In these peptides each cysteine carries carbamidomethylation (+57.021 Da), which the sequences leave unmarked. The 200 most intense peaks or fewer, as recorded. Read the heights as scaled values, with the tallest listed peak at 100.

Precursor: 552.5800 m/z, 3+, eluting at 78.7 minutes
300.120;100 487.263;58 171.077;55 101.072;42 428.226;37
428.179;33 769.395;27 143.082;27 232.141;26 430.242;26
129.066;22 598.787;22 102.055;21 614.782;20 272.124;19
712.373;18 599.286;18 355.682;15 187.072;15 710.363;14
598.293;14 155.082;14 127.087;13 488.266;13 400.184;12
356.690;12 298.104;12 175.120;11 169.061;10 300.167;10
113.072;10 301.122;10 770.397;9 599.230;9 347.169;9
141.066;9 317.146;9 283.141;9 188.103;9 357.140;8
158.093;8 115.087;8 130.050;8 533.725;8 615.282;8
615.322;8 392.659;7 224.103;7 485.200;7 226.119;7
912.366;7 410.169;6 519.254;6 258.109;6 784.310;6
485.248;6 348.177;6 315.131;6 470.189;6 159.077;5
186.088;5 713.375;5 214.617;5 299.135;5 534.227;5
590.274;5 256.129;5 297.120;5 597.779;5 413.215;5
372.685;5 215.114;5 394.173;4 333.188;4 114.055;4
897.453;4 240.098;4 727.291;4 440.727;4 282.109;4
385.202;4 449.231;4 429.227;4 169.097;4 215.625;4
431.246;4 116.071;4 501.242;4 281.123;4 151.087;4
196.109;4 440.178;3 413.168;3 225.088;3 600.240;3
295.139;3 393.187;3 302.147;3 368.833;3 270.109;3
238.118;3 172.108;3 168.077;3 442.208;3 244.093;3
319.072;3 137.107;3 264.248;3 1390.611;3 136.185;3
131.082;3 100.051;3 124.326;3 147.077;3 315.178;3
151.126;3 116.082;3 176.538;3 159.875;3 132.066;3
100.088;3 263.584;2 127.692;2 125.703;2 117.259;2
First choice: no reliable match
Neutral mass: 1654.718 Da

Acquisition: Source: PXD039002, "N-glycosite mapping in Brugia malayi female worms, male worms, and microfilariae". The sample comes from Brugia malayi. Digestion was done with trypsin. The peptides were measured on Q Exactive.